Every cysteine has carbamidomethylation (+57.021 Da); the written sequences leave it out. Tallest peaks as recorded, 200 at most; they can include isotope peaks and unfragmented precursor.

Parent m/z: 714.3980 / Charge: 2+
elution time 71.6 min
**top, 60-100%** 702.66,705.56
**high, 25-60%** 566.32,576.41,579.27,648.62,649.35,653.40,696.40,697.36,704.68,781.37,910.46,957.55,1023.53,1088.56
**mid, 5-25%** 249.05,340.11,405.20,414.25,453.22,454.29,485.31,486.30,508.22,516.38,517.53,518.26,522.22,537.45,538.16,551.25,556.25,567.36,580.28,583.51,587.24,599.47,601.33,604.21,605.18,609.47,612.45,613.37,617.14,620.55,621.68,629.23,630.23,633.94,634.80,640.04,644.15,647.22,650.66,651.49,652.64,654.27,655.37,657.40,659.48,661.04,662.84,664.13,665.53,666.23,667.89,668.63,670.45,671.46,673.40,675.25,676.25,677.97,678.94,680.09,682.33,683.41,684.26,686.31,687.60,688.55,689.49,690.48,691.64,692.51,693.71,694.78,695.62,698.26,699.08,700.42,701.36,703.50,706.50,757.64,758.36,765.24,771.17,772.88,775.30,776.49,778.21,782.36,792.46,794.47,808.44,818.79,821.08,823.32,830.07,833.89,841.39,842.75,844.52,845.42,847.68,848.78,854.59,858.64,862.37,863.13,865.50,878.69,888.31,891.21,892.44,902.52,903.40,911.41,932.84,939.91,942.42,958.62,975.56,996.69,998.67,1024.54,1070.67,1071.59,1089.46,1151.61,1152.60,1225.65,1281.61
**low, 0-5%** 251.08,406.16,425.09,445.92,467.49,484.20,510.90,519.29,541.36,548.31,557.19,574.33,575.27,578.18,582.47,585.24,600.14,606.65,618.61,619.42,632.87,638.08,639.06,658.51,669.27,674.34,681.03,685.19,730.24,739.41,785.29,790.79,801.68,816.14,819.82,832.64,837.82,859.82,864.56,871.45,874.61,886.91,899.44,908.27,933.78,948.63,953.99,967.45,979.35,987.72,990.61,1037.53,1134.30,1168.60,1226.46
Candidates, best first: {"LYQLEAGSIIHAL": 0.99}
PTMs: none
Formula: C66H106N16O19
Precursor mass error: -0.4 ppm
Share of listed intensity explained: 29%
Bonds covered: 9 of 12
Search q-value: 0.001
Peptide ends: one end was not made by the enzyme
Residues the ladder does not order: L1-Y2, A6-G7, A12-L13
Assignments: 340.11 (y3) | 405.20 (b3) | 406.16 (b3 isotope) | 453.22 (y4) | 454.29 (y4 isotope) | 518.26 (b4) | 548.31 (y5-18) | 566.32 (y5) | 576.41 (y11^2) | 630.23 (b5-17) | 647.22 (b5) | 653.40 (y6) | 654.27 (y6 isotope) | 705.56 (prec-18^2) | 758.36 (b7-17) | 775.30 (b7) | 776.49 (b7 isotope) | 781.37 (y8) | 782.36 (y8 isotope) | 862.37 (b8) | 892.44 (y9-18) | 910.46 (y9) | 911.41 (y9 isotope) | 957.55 (b9-18) | 958.62 (b9-18 isotope) | 975.56 (b9) | 1023.53 (y10) | 1024.54 (y10 isotope) | 1088.56 (b10) | 1089.46 (b10 isotope) | 1151.61 (y11) | 1152.60 (y11 isotope) | 1225.65 (b11) | 1226.46 (b11 isotope)

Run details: The enzyme used for digestion was trypsin. The data were collected using CID fragmentation. Low-resolution MS/MS; allow 0.5 m/z on fragment masses.